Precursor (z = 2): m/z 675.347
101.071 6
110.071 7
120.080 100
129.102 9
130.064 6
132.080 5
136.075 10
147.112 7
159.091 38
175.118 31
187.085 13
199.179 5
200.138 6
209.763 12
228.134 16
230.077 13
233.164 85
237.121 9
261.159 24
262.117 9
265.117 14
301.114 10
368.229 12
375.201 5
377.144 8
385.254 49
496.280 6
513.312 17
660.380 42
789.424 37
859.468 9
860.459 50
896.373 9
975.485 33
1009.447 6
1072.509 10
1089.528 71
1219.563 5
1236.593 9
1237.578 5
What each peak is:
* 175.118 = y1+ +R
* 385.254 = y3+ +PL
* 513.312 = y4+ +Q
* 660.380 = y5+ +F
* 789.424 = y6+ +E
* 860.459 = y7+ +A
* 975.485 = y8+ +D
* 1089.528 = y9+ +N
* 1236.593 = y10+ +F
* 261.159 = b2+ +LF
* 375.201 = b3+ +N
* 368.229 = y3-NH3+
* 496.280 = y4-NH3+
* 1072.509 = y9-NH3+
* 1219.563 = y10-NH3+
* 233.164 = a2+
* 230.077 = int. ND
* 262.117 = int. FN
* 301.114 = int. NDA
* 377.144 = int. FND
* 101.071 = immonium Q
* 120.080 = immonium F
Peptide call: LFNDAEFQPLR - confident, 99%
Chemical formula: C62H92N16O18
Calculated monoisotopic mass: 1348.6776 Da
Cleavages seen: 9 of 10
Neutral mass: 1348.679 Da
Order not shown by the fragments: P9-L10

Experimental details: The protease here was trypsin. Source instrument: Q Exactive HF-X.